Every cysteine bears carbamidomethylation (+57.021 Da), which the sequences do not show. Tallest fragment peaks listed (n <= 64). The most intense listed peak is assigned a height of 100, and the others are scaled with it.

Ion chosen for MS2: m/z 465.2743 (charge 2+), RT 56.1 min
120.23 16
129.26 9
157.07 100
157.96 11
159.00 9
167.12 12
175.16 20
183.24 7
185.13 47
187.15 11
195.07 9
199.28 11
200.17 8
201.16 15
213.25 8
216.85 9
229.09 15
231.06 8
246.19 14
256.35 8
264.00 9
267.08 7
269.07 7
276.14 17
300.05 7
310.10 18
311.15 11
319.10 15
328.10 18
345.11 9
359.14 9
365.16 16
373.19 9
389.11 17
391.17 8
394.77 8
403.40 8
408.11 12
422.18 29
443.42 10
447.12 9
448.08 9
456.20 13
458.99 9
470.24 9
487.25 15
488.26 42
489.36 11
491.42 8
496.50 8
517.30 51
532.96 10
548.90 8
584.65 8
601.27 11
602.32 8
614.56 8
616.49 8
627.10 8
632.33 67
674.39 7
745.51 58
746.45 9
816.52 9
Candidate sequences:
  ALLDQLTR 99%
PTMs: none
Molecular formula: C40H72N12O13
Error: -0.1 ppm
Explained intensity: 42%
Neutral mass: 928.534 Da
Order taken from the database: A1-L2
Labelled peaks:
120.23 16 unassigned
129.26 9 unassigned
157.07 100 a2 or y1-H2O
157.96 11 unassigned
159.00 9 unassigned
167.12 12 b2-H2O
175.16 20 y1
183.24 7 unassigned
185.13 47 b2
187.15 11 unassigned
195.07 9 unassigned
199.28 11 unassigned
200.17 8 unassigned
201.16 15 unassigned
213.25 8 unassigned
216.85 9 unassigned
229.09 15 unassigned
231.06 8 unassigned
246.19 14 unassigned
256.35 8 unassigned
264.00 9 unassigned
267.08 7 unassigned
269.07 7 unassigned
276.14 17 y2
300.05 7 unassigned
310.10 18 unassigned
311.15 11 unassigned
319.10 15 unassigned
328.10 18 unassigned
345.11 9 unassigned
359.14 9 unassigned
365.16 16 unassigned
373.19 9 y6 2+
389.11 17 y3
391.17 8 unassigned
394.77 8 unassigned
403.40 8 unassigned
408.11 12 unassigned
422.18 29 unassigned
443.42 10 unassigned
447.12 9 unassigned
448.08 9 unassigned
456.20 13 prec-H2O 2+
458.99 9 unassigned
470.24 9 unassigned
487.25 15 unassigned
488.26 42 unassigned
489.36 11 unassigned
491.42 8 unassigned
496.50 8 unassigned
517.30 51 y4
532.96 10 unassigned
548.90 8 unassigned
584.65 8 unassigned
601.27 11 unassigned
602.32 8 unassigned
614.56 8 unassigned
616.49 8 unassigned
627.10 8 unassigned
632.33 67 y5
674.39 7 unassigned
745.51 58 y6
746.45 9 y6 isotope
816.52 9 unassigned

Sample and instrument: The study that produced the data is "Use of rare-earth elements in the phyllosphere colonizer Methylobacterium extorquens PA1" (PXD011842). In terms of species, the sample is from Methylorubrum extorquens PA1. Sample details: strain: PA1; material: bacterial cells. Digestion: trypsin. Run on Orbitrap Fusion, fragmented with HCD. Fragments were measured at unit resolution, so match them within 0.5 m/z.